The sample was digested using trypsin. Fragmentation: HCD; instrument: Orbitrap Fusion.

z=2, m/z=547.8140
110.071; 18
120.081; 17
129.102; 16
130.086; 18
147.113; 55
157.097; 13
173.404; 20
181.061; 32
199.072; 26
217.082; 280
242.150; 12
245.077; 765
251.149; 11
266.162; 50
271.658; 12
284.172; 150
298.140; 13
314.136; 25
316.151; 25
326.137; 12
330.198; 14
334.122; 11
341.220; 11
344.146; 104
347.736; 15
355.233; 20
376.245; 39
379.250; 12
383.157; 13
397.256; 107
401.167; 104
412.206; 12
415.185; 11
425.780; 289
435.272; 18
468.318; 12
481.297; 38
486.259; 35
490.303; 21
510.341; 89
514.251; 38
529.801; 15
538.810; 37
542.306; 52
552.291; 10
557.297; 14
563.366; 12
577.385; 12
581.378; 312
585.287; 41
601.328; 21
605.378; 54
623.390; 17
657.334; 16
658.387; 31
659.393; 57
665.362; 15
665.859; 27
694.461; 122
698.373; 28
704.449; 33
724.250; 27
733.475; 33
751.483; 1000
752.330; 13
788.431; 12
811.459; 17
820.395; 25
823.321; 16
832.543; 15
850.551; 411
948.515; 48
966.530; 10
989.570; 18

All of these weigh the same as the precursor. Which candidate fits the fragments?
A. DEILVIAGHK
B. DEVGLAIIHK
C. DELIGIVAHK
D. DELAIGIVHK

B (DEVGLAIIHK). Totals of matched b and y ions: 8 for A, 20 for B, 8 for C and 8 for D.

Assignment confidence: near certain, 99%
Ion assignments:
mz,ion
110.071,immonium H
129.102,y1-H2O
130.086,y1-NH3
147.113,y1
157.097,internal-VG
217.082,a2
242.150,internal-GLA
245.077,b2
251.149,internal-IH
266.162,y2-H2O
284.172,y2
316.151,a3
326.137,b3-H2O
341.220,internal-VGLA
344.146,b3
347.736,y6++
355.233,internal-GLAI
376.245,y7++
383.157,b4-H2O
397.256,y3
401.167,b4
425.780,y8++
435.272,internal-AIIH
481.297,y9-H2O++
486.259,a5
490.303,y9++
510.341,y4
514.251,b5
538.810,precursor-H2O++
557.297,a6
581.378,y5
585.287,b6
694.461,y6
698.373,b7
751.483,y7
811.459,b8
850.551,y8
948.515,b9